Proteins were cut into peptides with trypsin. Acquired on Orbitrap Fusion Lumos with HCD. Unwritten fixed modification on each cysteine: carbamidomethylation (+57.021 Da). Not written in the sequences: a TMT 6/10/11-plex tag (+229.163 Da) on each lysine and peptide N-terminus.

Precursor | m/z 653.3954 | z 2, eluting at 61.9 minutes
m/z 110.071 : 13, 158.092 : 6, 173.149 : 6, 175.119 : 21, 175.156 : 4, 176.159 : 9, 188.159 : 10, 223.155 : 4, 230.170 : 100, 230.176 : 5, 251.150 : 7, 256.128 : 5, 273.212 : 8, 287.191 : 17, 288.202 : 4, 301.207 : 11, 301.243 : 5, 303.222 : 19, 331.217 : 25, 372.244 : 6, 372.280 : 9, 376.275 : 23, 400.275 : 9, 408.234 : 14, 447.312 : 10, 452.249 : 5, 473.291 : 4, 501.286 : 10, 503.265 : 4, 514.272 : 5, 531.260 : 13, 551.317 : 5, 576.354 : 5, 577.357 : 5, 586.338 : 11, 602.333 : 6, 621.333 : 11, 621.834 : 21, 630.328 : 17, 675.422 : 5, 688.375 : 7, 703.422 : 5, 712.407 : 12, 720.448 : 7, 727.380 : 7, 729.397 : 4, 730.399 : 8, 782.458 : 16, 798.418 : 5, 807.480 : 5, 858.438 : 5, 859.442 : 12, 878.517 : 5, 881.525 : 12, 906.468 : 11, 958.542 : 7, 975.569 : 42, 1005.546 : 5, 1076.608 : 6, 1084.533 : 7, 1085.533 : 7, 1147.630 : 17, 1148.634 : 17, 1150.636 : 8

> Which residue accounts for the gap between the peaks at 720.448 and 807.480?
Observed difference: 87.032. Matching residue: serine (S). Residue mass: 87.032.

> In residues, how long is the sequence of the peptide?
Length: 10 residues.

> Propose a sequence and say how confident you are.
TPASPVVHIR (prob. 99%)

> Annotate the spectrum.
175.119: y(1), 288.202: y(2), 720.448: y(6), 807.480: y(7), 878.517: y(8), 975.569: y(9), 331.217: b(1), 586.338: b(4), 782.458: b(6), 881.525: b(7), 158.092: y(1)-NH3, 408.234: y(3)-NH3, 703.422: y(6)-NH3, 958.542: y(9)-NH3, 303.222: a(1), 400.275: a(2), 256.128: internal PAS, 452.249: internal PASPV, 551.317: internal PASPVV, 110.071: imm H, 230.170: whole tag
Likely also present: AAEEVEAK, charge 2, m/z 652.88; its peaks: 372.244: b(2), 376.275: y(1), 447.312: y(2), 501.286: b(3), 576.354: y(3), 630.328: b(4), 675.422: y(4), 729.397: b(5), 858.438: b(6)